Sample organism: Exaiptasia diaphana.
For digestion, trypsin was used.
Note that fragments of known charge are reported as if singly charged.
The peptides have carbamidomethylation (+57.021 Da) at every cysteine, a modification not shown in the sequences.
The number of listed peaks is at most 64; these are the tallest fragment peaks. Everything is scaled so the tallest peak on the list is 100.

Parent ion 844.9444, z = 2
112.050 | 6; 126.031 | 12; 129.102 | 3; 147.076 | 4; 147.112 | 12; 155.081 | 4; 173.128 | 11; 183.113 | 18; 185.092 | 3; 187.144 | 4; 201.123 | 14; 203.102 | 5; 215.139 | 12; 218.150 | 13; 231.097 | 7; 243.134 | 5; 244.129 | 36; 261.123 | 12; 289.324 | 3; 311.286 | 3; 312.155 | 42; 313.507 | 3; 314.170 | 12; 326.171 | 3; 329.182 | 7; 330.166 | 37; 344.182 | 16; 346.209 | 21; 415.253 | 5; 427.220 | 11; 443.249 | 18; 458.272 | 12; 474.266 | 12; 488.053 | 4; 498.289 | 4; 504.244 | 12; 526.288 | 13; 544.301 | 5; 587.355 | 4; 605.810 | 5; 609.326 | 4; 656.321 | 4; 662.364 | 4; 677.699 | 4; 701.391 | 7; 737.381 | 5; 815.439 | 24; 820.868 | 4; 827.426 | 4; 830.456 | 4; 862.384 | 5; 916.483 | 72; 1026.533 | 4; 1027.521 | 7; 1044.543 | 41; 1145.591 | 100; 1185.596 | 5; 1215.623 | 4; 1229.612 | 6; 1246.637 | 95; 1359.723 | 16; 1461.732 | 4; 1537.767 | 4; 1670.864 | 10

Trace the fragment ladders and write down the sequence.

The neutral mass is 1687.874 Da for the 2+ precursor at m/z 844.9444.

Take water plus a proton (19.018) as the start and read the y series from the C-terminus:
y1 147.112: +128.094 = K
y2 218.150: +71.038 = A
y3 346.209: +128.059 = Q
y4 474.266: +128.057 = Q
y5 587.355: +113.089 = L/I
y6 701.391: +114.036 = N
y7 815.439: +114.048 = N
y8 916.483: +101.044 = T
y9 1044.543: +128.060 = Q
y10 1145.591: +101.048 = T
y11 1246.637: +101.046 = T
y12 1359.723: +113.086 = L/I
Subtracting the last y ion from MH+: 329.16 = an unresolved gap

b ladder (N-terminus first), start = proton (1.007):
b2 201.123: +200.116 = perhaps L/I + S, or T + V (order unknown)
b3 330.166: +129.043 = E
b4 443.249: +113.083 = L/I
b5 544.301: +101.052 = T
b 1215.623: +671.322 = an unresolved gap

Reading, N- to C-terminus: [200.116 Da]ELTTQTNNLQQAK (unresolved stretches are given as masses). I and L are not distinguished.

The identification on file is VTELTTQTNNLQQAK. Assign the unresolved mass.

200.116 Da is VT, whose residues add up to 200.116.
Calculated mass 1687.874 Da; observed 1687.874 Da.

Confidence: secure
Interpreted peaks: 129.102: y1-H2O; 147.112: y1; 173.128: a2; 183.113: b2-H2O; 185.092: int TT-H2O; 187.144: int LT-CO; 201.123: b2; 203.102: int TT; 215.139: int LT; 218.150: y2; 231.097: int TE; 243.134: int EL; 312.155: b3-H2O; 326.171: int TEL-H2O; 329.182: y3-NH3; 330.166: b3; 344.182: int TEL; 346.209: y3; 415.253: a4; 443.249: b4; 474.266: y4; 526.288: b5-H2O; 544.301: b5; 587.355: y5; 701.391: y6; 815.439: y7; 916.483: y8; 1026.533: y9-H2O; 1027.521: y9-NH3; 1044.543: y9; 1145.591: y10; 1215.623: b11; 1229.612: y11-NH3; 1246.637: y11; 1359.723: y12